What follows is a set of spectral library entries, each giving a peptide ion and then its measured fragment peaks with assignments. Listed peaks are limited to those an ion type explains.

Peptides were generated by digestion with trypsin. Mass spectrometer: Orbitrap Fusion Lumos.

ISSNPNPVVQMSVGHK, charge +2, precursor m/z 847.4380
110.0707	3	imm. H
129.1018	8	y(1)-H2O
147.1120	3	y(1)
169.1332	4	int PV-CO
173.1280	6	a(2)
183.1124	4	b(2)-H2O
184.1076	7	int NP-CO
197.1284	4	int PV
201.1230	12	b(2)
202.0810	5	int SN
212.1022	28	int NP
266.1608	3	y(2)-H2O
270.1443	8	b(3)-H2O
284.1698	4	y(2)
289.1133	3	int SSN
296.1948	4	int PVV
309.1548	2	int PNP
341.1916	9	y(3)
384.1860	5	b(4)-H2O
402.1974	5	b(4)
408.2240	5	int PNPV
424.2562	3	int PVVQ
440.2609	4	y(4)
499.2492	3	b(5)
507.2902	4	int PNPVV
527.2925	13	y(5)
596.2695	3	b(6)-NH3
613.2971	3	b(6)
658.3321	12	y(6)
768.3832	4	y(7)-H2O
769.3629	10	y(7)-NH3
786.3900	16	y(7)
885.4590	26	y(8)
984.5288	6	y(9)
1063.5663	9	y(10)-H2O
1081.5789	100	y(10)
1195.6251	12	y(11)
1274.6754	3	y(12)-H2O
1275.6443	4	y(12)-NH3
1292.6703	47	y(12)
Probability: 99%

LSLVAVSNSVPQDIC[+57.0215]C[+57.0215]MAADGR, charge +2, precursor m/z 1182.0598
171.1127	3	int VA
173.1287	2	a(2)
175.1184	2	y(1)
185.1646	2	int LV-CO
201.1232	4	b(2)
213.1595	2	int LV
232.1399	26	y(2)
258.1438	1	int AVS
270.1811	2	int VAV
282.1796	3	int SLV-H2O
284.1964	3	int LVA
296.1965	14	b(3)-H2O
300.1919	5	int SLV
314.2070	4	b(3)
341.1448	5	int PQD
347.1668	3	y(3)
371.2281	12	int SLVA
413.2755	4	b(4)
418.2043	3	y(4)
454.2287	2	int PQDI
456.3164	4	a(5)
466.3033	7	b(5)-H2O
484.3116	8	b(5)
489.2398	4	y(5)
565.3726	2	b(6)-H2O
583.3823	3	b(6)
620.2801	3	y(6)
652.4016	2	b(7)-H2O
780.3083	4	y(7)
853.4730	3	b(9)-H2O
940.3382	8	y(8)
1053.4246	22	y(9)
1168.4540	6	y(10)
1296.5153	2	y(11)
1375.5507	3	y(12)-H2O
1393.5613	100	y(12)
1492.6294	3	y(13)
1493.6201	5	y(13) isotope
1579.6545	6	y(14)
1693.7080	5	y(15)
1763.7229	2	y(16)-NH3
1780.7284	10	y(16)
1950.8396	3	y(18)
Probability: 99%

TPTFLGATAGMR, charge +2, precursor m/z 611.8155
120.0806	4	imm. F
171.1125	21	a(2)
175.1187	6	y(1)
181.0968	5	b(2)-H2O
199.1073	23	b(2)
221.1279	10	int TF-CO
231.1118	2	int TF-H2O
233.1643	2	int FL-CO
249.1224	7	int TF
261.1582	2	int FL
282.1436	12	b(3)-H2O
300.1546	10	b(3)
363.1757	3	y(3)
417.1910	2	y(4)-NH3
419.2274	6	a(4)
429.2129	9	b(4)-H2O
434.2181	5	y(4)
447.2233	9	b(4)
459.2627	3	int PTFL
532.3145	4	a(5)
535.2636	11	y(5)
542.3007	4	b(5)-H2O
560.3046	2	b(5)
606.3005	11	y(6)
663.3226	100	y(7)
776.4067	66	y(8)
923.4744	48	y(9)
1006.5128	5	y(10)-H2O
1024.5215	46	y(10)
1121.5791	13	y(11)
Probability: 99%